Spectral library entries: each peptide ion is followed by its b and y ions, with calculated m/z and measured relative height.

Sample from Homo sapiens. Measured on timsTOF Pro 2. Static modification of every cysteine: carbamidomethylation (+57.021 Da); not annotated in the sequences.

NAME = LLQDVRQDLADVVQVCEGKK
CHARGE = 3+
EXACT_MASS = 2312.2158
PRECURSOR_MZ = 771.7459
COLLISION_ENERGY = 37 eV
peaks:
	227.175;0.294 [b2]
	461.272;0.311 [y4]
	470.261;0.193 [b4]
	474.253;0.210 [y8^2+]
	484.762;0.496 [b8^2+]
	523.787;0.588 [y9^2+]
	541.304;0.605 [b9^2+]
	576.822;0.513 [b10^2+]
	581.300;0.227 [y10^2+]
	616.819;0.302 [y11^2+]
	621.302;1.000 [y5]
	634.336;0.252 [b11^2+]
	673.361;0.202 [y12^2+]
	720.371;0.428 [y6]
	725.430;0.420 [b6]
	733.404;0.168 [b13^2+]
	848.429;0.622 [y7]
	947.498;0.672 [y8]
	968.516;0.386 [b8]
	980.002;0.420 [y17^2+]
	1044.031;0.395 [y18^2+]
	1100.573;0.210 [y19^2+]
	1152.637;0.487 [b10]
	1267.664;0.193 [b11]
	1465.801;0.109 [b13]
$$$$

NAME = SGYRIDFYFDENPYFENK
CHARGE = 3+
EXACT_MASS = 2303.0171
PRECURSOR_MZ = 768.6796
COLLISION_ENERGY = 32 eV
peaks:
	261.156;0.589 [y2]
	390.198;0.486 [y3]
	399.195;1.000 [y6^2+]
	420.206;0.075 [b7^2+]
	456.217;0.356 [y7^2+]
	464.225;0.473 [b4]
	501.738;0.260 [b8^2+]
	537.267;0.411 [y4]
	575.272;0.103 [b9^2+]
	577.309;0.240 [b5]
	578.251;0.473 [y9^2+]
	632.785;0.740 [b10^2+]
	651.786;0.527 [y10^2+]
	692.336;0.322 [b6]
	697.307;0.151 [b11^2+]
	700.330;0.479 [y5]
	733.317;0.205 [y11^2+]
	754.328;0.315 [b12^2+]
	797.383;0.699 [y6]
	802.854;0.288 [b13^2+]
	839.405;0.459 [b7]
	911.426;0.404 [y7]
	957.920;0.068 [b15^2+]
	1002.468;0.384 [b8]
	1040.468;0.171 [y8]
	1080.489;0.349 [y16^2+]
	1149.536;0.301 [b9]
	1155.495;0.247 [y9]
	1264.563;0.158 [b10]
	1302.564;0.068 [y10]
	1393.606;0.158 [b11]
	1507.649;0.137 [b12]
$$$$

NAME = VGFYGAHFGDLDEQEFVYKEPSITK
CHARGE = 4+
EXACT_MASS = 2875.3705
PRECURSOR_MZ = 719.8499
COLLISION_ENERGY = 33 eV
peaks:
	361.245;0.135 [y3]
	448.277;0.324 [y4]
	545.329;0.378 [y5]
	606.337;0.905 [y10^2+]
	670.858;0.567 [y11^2+]
	674.372;0.284 [y6]
	734.888;0.351 [y12^2+]
	799.409;0.473 [y13^2+]
	802.467;0.149 [y7]
	856.923;0.608 [y14^2+]
	999.489;0.135 [y17^2+]
	1064.599;0.149 [y9]
	1073.023;0.149 [y18^2+]
	1141.552;0.676 [y19^2+]
	1340.710;1.000 [y11]
$$$$

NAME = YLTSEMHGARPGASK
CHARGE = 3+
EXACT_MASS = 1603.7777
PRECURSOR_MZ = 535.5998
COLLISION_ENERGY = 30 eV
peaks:
	234.145;0.120 [y2]
	277.155;0.097 [b2]
	305.182;0.101 [y3]
	362.203;0.048 [y4]
	372.212;0.054 [y8^2+]
	378.202;0.014 [b3]
	440.741;0.896 [y9^2+]
	459.256;0.282 [y5]
	460.203;0.071 [b8^2+]
	465.234;0.120 [b4]
	495.721;0.038 [b9^2+]
	506.261;0.474 [y10^2+]
	570.783;0.168 [y11^2+]
	614.299;0.361 [y12^2+]
	615.357;0.052 [y6]
	650.809;0.038 [b12^2+]
	664.822;0.625 [y13^2+]
	686.394;0.153 [y7]
	721.364;0.048 [y14^2+]
	743.416;1.000 [y8]
	880.475;0.204 [y9]
	1011.515;0.095 [y10]
	1140.558;0.050 [y11]
	1227.590;0.047 [y12]
$$$$